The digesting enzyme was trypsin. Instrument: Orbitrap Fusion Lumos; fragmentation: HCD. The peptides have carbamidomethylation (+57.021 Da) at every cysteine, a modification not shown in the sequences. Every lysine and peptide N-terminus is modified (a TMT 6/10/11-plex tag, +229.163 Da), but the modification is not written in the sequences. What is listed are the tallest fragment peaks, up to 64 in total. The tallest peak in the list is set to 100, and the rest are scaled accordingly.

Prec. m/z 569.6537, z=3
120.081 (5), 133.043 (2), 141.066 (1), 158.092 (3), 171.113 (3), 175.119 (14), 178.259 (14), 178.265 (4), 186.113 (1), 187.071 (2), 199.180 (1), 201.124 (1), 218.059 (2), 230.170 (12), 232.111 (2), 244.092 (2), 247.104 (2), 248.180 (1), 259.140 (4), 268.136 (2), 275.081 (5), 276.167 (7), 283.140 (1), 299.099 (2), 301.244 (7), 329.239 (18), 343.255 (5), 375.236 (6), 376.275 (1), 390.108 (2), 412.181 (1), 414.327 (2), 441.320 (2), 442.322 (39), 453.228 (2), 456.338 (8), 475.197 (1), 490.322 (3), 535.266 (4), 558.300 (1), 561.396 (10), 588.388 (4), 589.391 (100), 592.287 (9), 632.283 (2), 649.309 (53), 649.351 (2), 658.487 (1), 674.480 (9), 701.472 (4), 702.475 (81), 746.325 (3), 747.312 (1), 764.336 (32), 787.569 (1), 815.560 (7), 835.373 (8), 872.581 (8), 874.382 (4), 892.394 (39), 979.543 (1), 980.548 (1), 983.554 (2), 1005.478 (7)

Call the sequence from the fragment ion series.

The 3+ precursor ion, m/z 569.6537, has neutral mass 1705.939 Da.

y ions, from the C-terminus, starting at water plus a proton (19.018):
y1 175.119: +156.101 = R
y2 276.167: +101.048 = T
y3 375.236: +99.069 = V
y4 535.266: +160.030 = C(+57.02)
y5 592.287: +57.021 = G
y6 649.309: +57.022 = G
y7 764.336: +115.027 = D
y8 835.373: +71.037 = A
y9 892.394: +57.021 = G
y10 1005.478: +113.084 = L/I
The gap from the last y ion to the whole peptide (MH+) is 701.47, which corresponds to residues not identified by this step

Starting from a proton (1.007), the b series reads from the N-terminus:
b1 329.239: +328.232 = V with the terminal +229.16
b2 442.322: +113.083 = L/I
b3 589.391: +147.069 = F
b4 702.475: +113.084 = L/I
b5 815.560: +113.085 = L/I
b6 872.581: +57.021 = G

Assigned peptide VLFLLGADGGCVTR, theoretical mass 1705.939 Da. These steps cannot tell L from I.

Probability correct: 99%
Annotation: {"589.391": "b3", "702.475": "b4", "649.309": "y6", "892.394": "y9", "442.322": "b2", "764.336": "y7", "329.239": "b1", "175.119": "y1", "230.170": "tag ion", "561.396": "a3", "592.287": "y5", "674.480": "a4", "835.373": "y8", "872.581": "b6", "276.167": "y2", "301.244": "a1", "1005.478": "y10", "815.560": "b5", "375.236": "y3", "120.081": "imm F", "275.081": "GGC internal", "259.140": "y2-NH3", "874.382": "y9-H2O", "535.266": "y4", "171.113": "LG internal", "746.325": "y7-H2O", "158.092": "y1-NH3", "414.327": "a2", "244.092": "GAD internal", "133.043": "imm C(cam)", "390.108": "DGGC internal", "218.059": "GC internal", "632.283": "y6-NH3", "187.071": "AD internal", "268.136": "y4 2+", "787.569": "a5", "201.124": "VT internal", "747.312": "y7-NH3"}